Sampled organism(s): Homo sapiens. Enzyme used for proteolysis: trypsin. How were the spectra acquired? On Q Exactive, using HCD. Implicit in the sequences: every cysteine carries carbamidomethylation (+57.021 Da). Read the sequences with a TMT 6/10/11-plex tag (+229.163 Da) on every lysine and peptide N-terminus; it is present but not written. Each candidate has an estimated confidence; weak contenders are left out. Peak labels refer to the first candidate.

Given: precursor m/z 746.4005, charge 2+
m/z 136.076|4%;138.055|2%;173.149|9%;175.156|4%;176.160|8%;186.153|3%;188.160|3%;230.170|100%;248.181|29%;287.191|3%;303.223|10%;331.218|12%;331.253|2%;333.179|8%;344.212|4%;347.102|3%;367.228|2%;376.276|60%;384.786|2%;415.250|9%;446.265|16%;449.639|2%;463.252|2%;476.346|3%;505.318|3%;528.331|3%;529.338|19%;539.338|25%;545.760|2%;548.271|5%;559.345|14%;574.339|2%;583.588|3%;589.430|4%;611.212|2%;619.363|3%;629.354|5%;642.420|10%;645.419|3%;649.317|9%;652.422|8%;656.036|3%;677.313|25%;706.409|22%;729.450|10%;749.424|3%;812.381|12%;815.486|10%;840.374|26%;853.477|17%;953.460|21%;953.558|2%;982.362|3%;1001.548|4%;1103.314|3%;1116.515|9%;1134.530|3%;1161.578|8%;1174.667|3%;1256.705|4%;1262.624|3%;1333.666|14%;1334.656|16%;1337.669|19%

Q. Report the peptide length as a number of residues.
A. Length: 8 residues.

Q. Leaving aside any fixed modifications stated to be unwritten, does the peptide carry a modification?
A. None to report.

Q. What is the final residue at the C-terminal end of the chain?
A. That is lysine (K).

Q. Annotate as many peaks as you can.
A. y1 376.276 | y2 539.338 | y3 652.422 | y4 815.486 | y6 1001.548 | y7 1161.578 | b1 331.218 | b3 548.271 | b4 677.313 | b5 840.374 | b6 953.460 | b7 1116.515 | a1 303.223 | a2 463.252 | a4 649.317 | a5 812.381 | internal-CGE 347.102 | imm Y 136.076 | cleaved tag 230.170

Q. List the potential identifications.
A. TCGEYIYK
Est. probability: 99%
Not ruled out: none found

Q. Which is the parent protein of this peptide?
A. Splicing factor YJU2 (YJU2, Q9BW85), residues 45 to 52.

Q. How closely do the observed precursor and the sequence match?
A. Theoretical m/z = 746.3995, thus error = +1.3 ppm.

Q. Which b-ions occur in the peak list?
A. b1, b3, b4, b5, b6 and b7.

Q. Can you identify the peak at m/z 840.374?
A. The peak at m/z 840.374 is b5: the first 5 residues (TCGEY), charge 1+.